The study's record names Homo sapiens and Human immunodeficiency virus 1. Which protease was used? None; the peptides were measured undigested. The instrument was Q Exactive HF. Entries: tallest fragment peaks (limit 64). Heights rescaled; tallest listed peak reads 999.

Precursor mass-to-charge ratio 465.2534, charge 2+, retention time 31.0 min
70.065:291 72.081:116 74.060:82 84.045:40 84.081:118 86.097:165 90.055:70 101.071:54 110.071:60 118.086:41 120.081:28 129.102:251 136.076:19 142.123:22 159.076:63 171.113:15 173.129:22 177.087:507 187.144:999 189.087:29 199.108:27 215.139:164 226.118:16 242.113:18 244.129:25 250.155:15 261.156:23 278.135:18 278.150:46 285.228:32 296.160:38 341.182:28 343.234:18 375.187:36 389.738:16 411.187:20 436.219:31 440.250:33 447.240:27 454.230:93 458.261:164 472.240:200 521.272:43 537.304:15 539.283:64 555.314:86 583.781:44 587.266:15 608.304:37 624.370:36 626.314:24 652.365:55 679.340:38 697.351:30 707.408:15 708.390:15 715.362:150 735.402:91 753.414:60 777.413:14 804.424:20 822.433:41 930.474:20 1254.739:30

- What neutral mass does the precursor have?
  That works out to 928.492 Da: (m/z − 1.00728) × 2.

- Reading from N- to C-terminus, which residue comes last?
  Alanine (A).

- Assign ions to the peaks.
  90.055 y1+ +A; 177.087 y2+ +S; 278.135 y3+ +T; 375.187 y4+ +P; 472.240 y5+ +P; 587.266 y6+ +D; 715.362 y7+ +K; 215.139 b2+ +TI; 343.234 b3+ +K; 458.261 b4+ +D; 555.314 b5+ +P; 652.365 b6+ +P; 753.414 b7+ +T; 159.076 y2-H2O+; 454.230 y5-H2O+; 697.351 y7-H2O+; 440.250 b4-H2O+; 537.304 b5-H2O+; 735.402 b7-H2O+; 822.433 b8-H2O+; 74.060 a1+; 187.144 a2+; 624.370 a6+; 171.113 internal-PT-CO; 189.087 internal-TS; 199.108 internal-PT; 244.129 internal-KD; 278.150 internal-PPT-H2O; 296.160 internal-PPT; 341.182 internal-KDP; 411.187 internal-DPPT; 70.065 immonium P; 84.081 immonium K-NH3; 86.097 immonium L/I

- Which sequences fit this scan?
  TIKDPPTSA
ID confidence: high
Other possibilities: nothing close

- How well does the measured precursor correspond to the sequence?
  Compared with the calculated m/z (465.2506), the error amounts to +6.1 ppm.